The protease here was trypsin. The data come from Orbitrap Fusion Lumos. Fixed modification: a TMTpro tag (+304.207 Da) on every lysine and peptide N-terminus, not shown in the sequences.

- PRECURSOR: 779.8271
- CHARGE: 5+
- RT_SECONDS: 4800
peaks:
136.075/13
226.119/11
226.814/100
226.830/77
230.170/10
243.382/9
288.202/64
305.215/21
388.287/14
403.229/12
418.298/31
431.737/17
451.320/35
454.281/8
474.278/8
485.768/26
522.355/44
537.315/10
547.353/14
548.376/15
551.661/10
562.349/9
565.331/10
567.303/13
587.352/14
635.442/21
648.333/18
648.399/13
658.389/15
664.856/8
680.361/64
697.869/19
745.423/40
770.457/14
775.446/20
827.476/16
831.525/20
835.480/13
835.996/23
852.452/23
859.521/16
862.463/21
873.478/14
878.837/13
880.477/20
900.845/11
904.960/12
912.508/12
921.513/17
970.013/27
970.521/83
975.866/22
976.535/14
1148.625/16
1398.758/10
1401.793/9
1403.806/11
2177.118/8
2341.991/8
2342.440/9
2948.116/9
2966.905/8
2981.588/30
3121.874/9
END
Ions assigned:
* 288.202 = y2 +LR
* 403.229 = y3 +D
* 587.352 = y5 +AI
* 658.389 = y6 +A
* 745.423 = y7 +S
* 873.478 = y8 +Q
* 970.521 = y9 +P
* 485.768 = y9++
* 567.303 = y10++ +Y
* 970.013 = y14++
* 418.298 = b1 +L
* 565.331 = b2 +M(ox)
* 680.361 = b3 +D
* 880.477 = b5 +LS
* 770.457 = b8++ +INK
* 827.476 = b9++ +N
* 835.480 = b13+++
* 921.513 = b15+++ +EE
* 975.866 = b16+++ +Y
* 862.463 = b5-H2O
* 226.119 = int PQ
* 547.353 = int NK
* 562.349 = int KE
* 136.075 = imm(Y)
* 305.215 = intact tag
Call: LM(ox)DLSINKNW(kyn)IDKEEYPQSAAIDLR (prob. 0.85); else none of these (prob. 0.15)
Elemental formula: C154[13C]21H283N37[15N]6O53S
Mass error: -0.7 ppm
Intensity explained: 45%
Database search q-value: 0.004
Residues whose order the peaks leave open: L4-S5, I6-K8, W10-I11, D12-K13, A21-I22, L24-R25